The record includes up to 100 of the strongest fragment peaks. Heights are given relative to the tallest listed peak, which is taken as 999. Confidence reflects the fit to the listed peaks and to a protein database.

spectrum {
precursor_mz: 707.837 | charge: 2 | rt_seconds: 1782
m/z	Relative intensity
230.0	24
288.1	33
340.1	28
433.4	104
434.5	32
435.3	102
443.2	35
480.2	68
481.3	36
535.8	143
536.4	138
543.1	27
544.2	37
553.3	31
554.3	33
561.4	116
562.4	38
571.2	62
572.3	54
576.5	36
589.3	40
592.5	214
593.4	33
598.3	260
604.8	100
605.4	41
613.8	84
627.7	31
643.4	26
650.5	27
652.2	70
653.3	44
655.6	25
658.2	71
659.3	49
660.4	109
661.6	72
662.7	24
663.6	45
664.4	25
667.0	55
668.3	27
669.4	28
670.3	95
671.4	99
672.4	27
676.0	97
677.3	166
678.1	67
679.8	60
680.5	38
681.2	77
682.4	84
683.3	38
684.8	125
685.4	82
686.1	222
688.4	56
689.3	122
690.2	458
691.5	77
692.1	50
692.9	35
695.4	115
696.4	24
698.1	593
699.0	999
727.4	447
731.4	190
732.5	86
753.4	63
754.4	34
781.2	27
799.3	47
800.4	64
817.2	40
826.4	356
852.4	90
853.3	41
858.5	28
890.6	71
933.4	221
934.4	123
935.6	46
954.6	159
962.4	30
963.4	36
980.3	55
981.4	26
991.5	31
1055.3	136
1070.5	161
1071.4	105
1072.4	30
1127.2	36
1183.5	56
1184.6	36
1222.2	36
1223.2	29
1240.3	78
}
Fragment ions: 288.1 (y2) | 435.3 (y3) | 443.2 (b5-H2O) | 571.2 (b6-H2O) | 589.3 (b6) | 598.3 (y4) | 604.8 (y10-H2O^2+) | 613.8 (y10^2+) | 664.4 (y11^2+) | 670.3 (b7-H2O) | 671.4 (b7-NH3) | 672.4 (b7-NH3 13C) | 688.4 (b7) | 699.0 (p-H2O^2+) | 727.4 (y5) | 799.3 (b8-H2O) | 800.4 (b8-NH3) | 826.4 (y6) | 954.6 (y7) | 962.4 (b9-H2O) | 963.4 (b9-NH3)
Rank 1: STGNTQVEYM(ox)IR [99%]
Modified residues: oxidation on M10 | Elemental formula: C58H95N17O22S | Calculated monoisotopic mass: 1413.6558 Da | Explained intensity: 33% | Bonds covered: 8 of 11 | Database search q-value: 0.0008 | Source protein: Intraflagellar transport protein 56 (IFT56, A0AVF1) | Protein positions: 530-541 | Stretches of unproven order: G3-T5, I11-R12

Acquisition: Derived from Homo sapiens. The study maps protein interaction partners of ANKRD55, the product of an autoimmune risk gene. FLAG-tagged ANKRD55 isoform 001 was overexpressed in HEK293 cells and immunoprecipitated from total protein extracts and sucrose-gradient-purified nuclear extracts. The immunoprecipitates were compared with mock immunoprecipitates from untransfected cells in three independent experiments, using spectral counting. Proteins were proteolysed with trypsin. Note that fragmentation was by CID. Fragment masses are of low resolution, good to about 0.5 m/z.